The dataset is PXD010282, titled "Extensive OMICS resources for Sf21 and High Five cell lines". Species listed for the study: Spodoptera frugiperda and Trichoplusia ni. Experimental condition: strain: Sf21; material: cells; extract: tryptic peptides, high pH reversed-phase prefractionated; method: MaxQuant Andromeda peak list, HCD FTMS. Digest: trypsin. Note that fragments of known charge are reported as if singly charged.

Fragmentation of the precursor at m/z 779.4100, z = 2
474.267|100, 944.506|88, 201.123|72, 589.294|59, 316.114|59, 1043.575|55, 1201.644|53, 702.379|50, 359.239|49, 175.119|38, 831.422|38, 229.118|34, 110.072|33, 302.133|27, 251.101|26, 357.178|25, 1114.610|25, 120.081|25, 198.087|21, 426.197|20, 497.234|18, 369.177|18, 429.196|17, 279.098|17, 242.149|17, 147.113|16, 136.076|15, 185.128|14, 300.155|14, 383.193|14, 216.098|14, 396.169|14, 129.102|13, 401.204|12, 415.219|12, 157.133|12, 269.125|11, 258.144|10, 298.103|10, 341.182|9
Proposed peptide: DLQSAVLELN(deam)DALR (firm)
Modified residues: deamidation on N10
Molecular formula: C66H112N18O25
Monoisotopic mass: 1556.8046 Da
Precursor error: +0.5 ppm
Bond coverage: 11 of 13
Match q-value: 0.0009
Measured neutral mass: 1556.805 Da
Order taken from the database: D1-L2, A12-L13
Explained peaks:
* 157.133 = internal AL-CO
* 175.119 = y1
* 185.128 = internal AL
* 198.087 = internal QS-H2O
* 201.123 = a2
* 216.098 = internal QS
* 229.118 = b2
* 242.149 = internal LQ
* 258.144 = internal SAV
* 300.155 = internal DAL
* 357.178 = b3
* 359.239 = y3
* 426.197 = b4-H2O
* 474.267 = y4
* 497.234 = b5-H2O
* 589.294 = y5
* 702.379 = y6
* 831.422 = y7
* 944.506 = y8
* 1043.575 = y9
* 1114.610 = y10
* 1201.644 = y11